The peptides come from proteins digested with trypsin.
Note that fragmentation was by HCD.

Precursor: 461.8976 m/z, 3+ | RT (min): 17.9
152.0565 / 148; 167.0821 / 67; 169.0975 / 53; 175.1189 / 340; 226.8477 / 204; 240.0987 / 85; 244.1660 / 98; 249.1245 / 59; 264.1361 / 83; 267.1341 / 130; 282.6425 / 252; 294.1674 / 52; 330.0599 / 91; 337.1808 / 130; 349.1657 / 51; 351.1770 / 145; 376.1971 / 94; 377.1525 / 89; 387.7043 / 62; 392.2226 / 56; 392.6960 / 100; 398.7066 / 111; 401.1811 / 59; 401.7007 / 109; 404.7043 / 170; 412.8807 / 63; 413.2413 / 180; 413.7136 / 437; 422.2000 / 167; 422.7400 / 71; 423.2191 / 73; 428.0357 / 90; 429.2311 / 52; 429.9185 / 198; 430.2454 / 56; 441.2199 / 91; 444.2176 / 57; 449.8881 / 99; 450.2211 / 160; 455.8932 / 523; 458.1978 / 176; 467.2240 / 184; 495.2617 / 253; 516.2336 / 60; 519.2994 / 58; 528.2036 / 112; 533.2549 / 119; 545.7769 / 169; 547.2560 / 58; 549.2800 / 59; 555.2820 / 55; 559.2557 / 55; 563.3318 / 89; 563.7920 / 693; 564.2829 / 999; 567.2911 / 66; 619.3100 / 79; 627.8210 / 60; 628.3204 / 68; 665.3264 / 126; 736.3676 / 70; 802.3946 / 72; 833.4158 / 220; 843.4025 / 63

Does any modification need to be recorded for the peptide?
No reportable modification.

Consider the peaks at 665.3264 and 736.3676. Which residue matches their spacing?
Taking the difference yields 71.0412, in agreement with alanine (A), residue mass 71.0371.

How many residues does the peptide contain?
11 residues.

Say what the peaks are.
{"175.1189": "y1 +R", "467.2240": "y3 +YE", "564.2829": "y4 +P", "282.6425": "y4++", "665.3264": "y5 +T", "736.3676": "y6 +A", "833.4158": "y7 +P", "495.2617": "y8++ +R", "563.7920": "y9++ +H", "376.1971": "y9+++", "627.8210": "y10++ +Q", "547.2560": "y4-NH3", "555.2820": "y9-NH3++", "619.3100": "y10-NH3++", "240.0987": "b2-H2O", "533.2549": "b4-H2O", "267.1341": "b4-H2O++", "351.1770": "b6-H2O++", "802.3946": "b7-H2O", "401.7007": "b7-H2O++", "455.8932": "parent-H2O+++", "169.0975": "int PA", "294.1674": "int HR", "628.3204": "y10++ M+1"}

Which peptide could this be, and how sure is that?
EQHRPATPYER (confident)